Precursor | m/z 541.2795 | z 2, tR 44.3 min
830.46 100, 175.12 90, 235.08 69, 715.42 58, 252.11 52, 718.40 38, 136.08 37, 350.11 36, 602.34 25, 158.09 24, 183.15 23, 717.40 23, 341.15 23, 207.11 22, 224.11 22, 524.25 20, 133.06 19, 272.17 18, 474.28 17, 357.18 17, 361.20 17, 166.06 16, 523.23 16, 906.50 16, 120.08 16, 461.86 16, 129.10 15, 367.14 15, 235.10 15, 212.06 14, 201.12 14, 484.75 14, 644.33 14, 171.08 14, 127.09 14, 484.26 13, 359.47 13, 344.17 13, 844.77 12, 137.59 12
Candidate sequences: {"NHDIQLWR": "secure"}
Mods: none
Formula: C48H72N16O13
Theoretical neutral mass: 1080.5465 Da
Precursor error: -1.9 ppm
Matched intensity: 56%
Bonds covered: 7 of 7
From protein: ubiquitinyl hydrolase 1 (PTSG_12872, F2UMB7)
Organism: Salpingoeca rosetta
Order not fixed by the main ion series: none
What each peak is: 175.12 = y1; 361.20 = y2; 474.28 = y3; 602.34 = y4; 715.42 = y5; 830.46 = y6; 484.26 = y7 2+; 252.11 = b2; 367.14 = b3; 158.09 = y1-NH3; 344.17 = y2-NH3; 235.08 = b2-NH3; 350.11 = b3-NH3; 224.11 = a2; 357.18 = int(DIQ)

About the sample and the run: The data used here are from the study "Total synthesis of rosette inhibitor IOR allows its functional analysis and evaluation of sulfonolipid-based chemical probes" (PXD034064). Digestion was done with trypsin.